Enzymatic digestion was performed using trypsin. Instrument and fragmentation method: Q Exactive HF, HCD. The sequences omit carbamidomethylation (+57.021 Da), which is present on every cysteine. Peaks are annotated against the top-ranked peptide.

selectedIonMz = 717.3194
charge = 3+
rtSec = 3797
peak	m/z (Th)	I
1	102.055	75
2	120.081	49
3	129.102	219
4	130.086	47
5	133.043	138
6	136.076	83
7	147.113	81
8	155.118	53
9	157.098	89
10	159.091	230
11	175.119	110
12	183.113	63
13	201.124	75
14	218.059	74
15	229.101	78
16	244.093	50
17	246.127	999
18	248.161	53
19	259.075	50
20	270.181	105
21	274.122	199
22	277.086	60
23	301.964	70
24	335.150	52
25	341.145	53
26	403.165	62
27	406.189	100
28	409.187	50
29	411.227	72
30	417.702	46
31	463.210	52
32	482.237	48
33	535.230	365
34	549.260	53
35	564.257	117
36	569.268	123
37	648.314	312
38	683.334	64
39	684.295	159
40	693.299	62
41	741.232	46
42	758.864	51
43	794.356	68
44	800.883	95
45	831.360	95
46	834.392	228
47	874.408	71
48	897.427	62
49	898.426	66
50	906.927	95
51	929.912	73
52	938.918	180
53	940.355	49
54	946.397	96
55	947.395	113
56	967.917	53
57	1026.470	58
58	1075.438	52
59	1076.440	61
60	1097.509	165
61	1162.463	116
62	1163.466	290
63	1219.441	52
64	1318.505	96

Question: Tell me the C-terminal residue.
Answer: K (lysine).

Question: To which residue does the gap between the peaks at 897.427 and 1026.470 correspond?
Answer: A residue mass of 129.043, that of glutamate (E), matches the observed gap of 129.043.

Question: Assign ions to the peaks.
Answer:
- y1, 147.11
- y2, 248.16
- y3, 411.23
- y7, 897.43
- y8, 1026.47
- y9, 1097.51
- y9^2, 549.26
- y13^2, 800.88
- y15^2, 938.92
- b2, 274.12
- b3, 403.17
- b7, 940.36
- y1-18, 129.10
- y1-17, 130.09
- y15-18^2, 929.91
- a1, 133.04
- a2, 246.13
- imm E, 102.06
- imm F, 120.08
- imm Y, 136.08
- y7 iso1, 898.43

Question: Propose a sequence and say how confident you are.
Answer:
1. CIEM[+15.9949]FNEIAENKEDYTK - 99%
Probable co-eluting peptide: GCEECPKNEDVWLEACR/3 at m/z 717.97, with y1 175.12, b2 218.06, y2 335.15, y3 406.19, y4 535.23, y5 648.31, y6 834.39, b10 1219.44, b11 1318.51